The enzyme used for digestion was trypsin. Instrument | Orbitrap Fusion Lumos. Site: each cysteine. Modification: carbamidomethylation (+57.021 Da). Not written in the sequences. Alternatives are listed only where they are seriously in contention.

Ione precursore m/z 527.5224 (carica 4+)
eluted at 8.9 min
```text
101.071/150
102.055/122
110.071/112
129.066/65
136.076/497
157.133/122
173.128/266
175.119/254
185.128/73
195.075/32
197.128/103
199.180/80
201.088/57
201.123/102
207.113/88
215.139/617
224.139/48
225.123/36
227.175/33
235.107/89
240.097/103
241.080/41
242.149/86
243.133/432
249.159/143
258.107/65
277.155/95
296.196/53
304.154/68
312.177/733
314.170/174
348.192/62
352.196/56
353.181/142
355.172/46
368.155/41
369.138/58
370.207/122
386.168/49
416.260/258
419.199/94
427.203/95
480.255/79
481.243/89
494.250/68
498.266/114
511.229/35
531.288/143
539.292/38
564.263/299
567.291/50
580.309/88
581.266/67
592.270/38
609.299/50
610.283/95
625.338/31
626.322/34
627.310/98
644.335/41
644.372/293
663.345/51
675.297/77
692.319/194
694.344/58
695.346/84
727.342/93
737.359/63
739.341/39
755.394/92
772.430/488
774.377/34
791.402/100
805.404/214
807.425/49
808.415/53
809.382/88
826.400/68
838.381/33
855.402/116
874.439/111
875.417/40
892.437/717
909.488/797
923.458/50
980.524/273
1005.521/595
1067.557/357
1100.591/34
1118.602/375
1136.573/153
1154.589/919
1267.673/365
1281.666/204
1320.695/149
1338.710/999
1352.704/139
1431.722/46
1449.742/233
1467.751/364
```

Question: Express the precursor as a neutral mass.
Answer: Evaluating 4 × (m/z − 1.00728) gives 2106.060 Da.

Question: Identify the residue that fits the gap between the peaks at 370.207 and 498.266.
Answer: Observed 128.059, residue mass 128.059, matched to glutamine (Q).

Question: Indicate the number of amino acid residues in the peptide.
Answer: Residues: 17.

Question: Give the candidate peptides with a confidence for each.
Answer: QLQQEQAYLLSLQHDHR
ID confidence: 99%

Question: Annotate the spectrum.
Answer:
101.071 a1
102.055 Imm-E
110.071 Imm-H
136.076 Imm-Y
175.119 y1
224.139 b2-18
225.123 b2-17
242.149 b2
312.177 y2
348.192 AYL internal
352.196 b3-18
353.181 b3-17
368.155 QQE-18 internal
370.207 b3
386.168 QQE internal
427.203 y3
480.255 b4-18
481.243 b4-17
498.266 b4
564.263 y4
609.299 b5-18
610.283 b5-17
627.310 b5
675.297 y5-17
692.319 y5
737.359 b6-18
805.404 y6
809.382 b7-17
826.400 b7
875.417 y7-17
892.437 y7
1005.521 y8
1100.591 y9-18
1118.602 y9
1281.666 y10
1352.704 y11
Probable co-eluting peptide: LEALSSAHQLDQLR/3 at m/z 527.62, with b2 243.133, b3 314.170, y3 416.260, y4 531.288, y5 644.372, y6 772.430, y7 909.488, y8 980.524, y9 1067.557, y10 1154.589, y11 1267.673, y12 1338.710, y13 1467.751